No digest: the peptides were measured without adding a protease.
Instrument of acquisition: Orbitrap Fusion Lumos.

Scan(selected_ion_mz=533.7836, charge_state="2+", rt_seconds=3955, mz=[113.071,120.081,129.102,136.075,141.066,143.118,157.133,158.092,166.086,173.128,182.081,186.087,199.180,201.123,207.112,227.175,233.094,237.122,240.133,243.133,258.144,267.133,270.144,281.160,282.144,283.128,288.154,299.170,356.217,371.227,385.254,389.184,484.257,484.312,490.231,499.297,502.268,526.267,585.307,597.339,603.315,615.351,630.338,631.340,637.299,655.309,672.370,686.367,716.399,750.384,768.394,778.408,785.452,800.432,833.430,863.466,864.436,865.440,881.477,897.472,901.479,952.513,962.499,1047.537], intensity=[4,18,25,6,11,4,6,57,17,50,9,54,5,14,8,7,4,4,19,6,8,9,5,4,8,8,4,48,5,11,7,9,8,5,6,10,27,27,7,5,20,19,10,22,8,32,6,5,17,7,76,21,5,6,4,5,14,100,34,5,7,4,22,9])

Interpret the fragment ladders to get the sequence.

Neutral mass 1065.553 Da (precursor m/z 533.7836, 2+).

y series read C-terminus first; origin at water plus a proton (19.018):
y1 166.086: +147.068 = F
y2 267.133: +101.047 = T
y4 526.267: +259.134 = perhaps K + M (order unknown)
y5 655.309: +129.042 = E
y6 768.394: +113.085 = L/I
y7 881.477: +113.083 = L/I
y8 952.513: +71.036 = A
Last y ion to whole peptide (MH+): 114.05 = N

Start at 1.007 (a proton) and follow the b series from the N-terminus:
b2 186.087: +185.080 = perhaps A + N, or G + Q (order unknown)
b3 299.170: +113.083 = L/I
b? 800.432: +501.262 = a gap, not read here
b? 901.479: +101.047 = T
Delta mass, final b ion to full peptide (MH+ minus water): 147.07 = F

These steps get as far as NALLE{259.134}TF, leaving the gaps open. L is written for L/I.

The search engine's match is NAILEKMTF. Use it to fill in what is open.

259.134 Da is KM, whose residues add up to 259.135.
Whole peptide: calculated 1065.553 Da, measured 1065.553.

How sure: 99%
Peaks accounted for:
166.086,y1
267.133,y2
526.267,y4
655.309,y5
768.394,y6
881.477,y7
952.513,y8
186.087,b2
299.170,b3
800.432,b7
901.479,b8
637.299,y5-H2O
750.384,y6-H2O
863.466,y7-H2O
281.160,b3-H2O
282.144,b3-NH3
158.092,a2
199.180,int(IL-CO)
227.175,int(IL)
233.094,int(MT)
240.133,int(EK-H2O)
243.133,int(LE)
258.144,int(EK)
356.217,int(ILE)
371.227,int(LEK)
389.184,int(EKM)
484.312,int(ILEK)
490.231,int(EKMT)
502.268,int(LEKM)
120.081,Imm-F